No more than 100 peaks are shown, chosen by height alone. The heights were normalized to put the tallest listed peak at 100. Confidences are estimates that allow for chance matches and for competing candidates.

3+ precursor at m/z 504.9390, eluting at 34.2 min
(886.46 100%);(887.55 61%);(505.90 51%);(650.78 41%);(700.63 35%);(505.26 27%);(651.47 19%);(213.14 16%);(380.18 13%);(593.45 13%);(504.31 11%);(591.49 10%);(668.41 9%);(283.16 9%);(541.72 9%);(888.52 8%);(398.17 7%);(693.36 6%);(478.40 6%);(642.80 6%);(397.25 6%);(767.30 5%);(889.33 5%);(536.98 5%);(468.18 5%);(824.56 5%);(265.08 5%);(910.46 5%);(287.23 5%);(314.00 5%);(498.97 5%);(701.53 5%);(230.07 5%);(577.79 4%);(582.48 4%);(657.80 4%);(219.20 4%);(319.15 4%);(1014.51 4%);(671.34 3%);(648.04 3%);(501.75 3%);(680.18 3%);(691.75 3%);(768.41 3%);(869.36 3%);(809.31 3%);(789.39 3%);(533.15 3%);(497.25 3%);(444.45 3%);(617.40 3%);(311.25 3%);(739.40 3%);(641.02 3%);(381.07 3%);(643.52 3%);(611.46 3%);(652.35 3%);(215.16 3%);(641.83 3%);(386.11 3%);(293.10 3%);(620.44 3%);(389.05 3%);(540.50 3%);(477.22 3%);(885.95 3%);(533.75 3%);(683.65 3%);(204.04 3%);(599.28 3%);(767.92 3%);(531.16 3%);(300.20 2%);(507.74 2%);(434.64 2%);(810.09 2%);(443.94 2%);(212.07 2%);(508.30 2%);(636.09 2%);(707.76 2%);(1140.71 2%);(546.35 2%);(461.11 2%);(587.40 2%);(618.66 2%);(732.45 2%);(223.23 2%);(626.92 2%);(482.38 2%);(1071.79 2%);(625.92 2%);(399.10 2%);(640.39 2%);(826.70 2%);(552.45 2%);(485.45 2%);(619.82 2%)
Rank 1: LVDNGKPGDRIEVT
Estimated probability: 0.99
Molecular formula: C64H109N19O23 | Explained intensity: 40% | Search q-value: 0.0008 | Peptide ends: one end was not made by the enzyme
Interpreted peaks:
219.20  y2
617.40  y5
732.45  y6
789.39  y7
886.46  y8
1014.51  y9
593.45  y11^2
650.78  y12^2
700.63  y13^2
213.14  b2
887.55  y8+i

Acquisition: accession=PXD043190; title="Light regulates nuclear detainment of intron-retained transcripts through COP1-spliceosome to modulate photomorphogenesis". The biological material was derived from Arabidopsis thaliana. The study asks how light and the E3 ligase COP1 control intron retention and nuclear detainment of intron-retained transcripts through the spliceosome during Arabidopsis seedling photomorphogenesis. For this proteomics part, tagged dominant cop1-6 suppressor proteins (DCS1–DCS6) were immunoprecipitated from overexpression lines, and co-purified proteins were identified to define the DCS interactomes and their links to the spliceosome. Immunoprecipitation of tagged DCS proteins, on-bead Lys-C/trypsin digestion, StageTip cleanup; Easy-nLC 1200 with a 35 cm C18 column, 75 min gradient; Orbitrap Eclipse DDA with HCD fragmentation and ion-trap MS2. The sample: genotype: DCS5 overexpression (YFP tag); treatment: immunoprecipitation bait DCS5 (YFP tag). The proteins were cleaved with trypsin. Tandem mass spectra were obtained by HCD. Fragment tolerance: 0.5 m/z.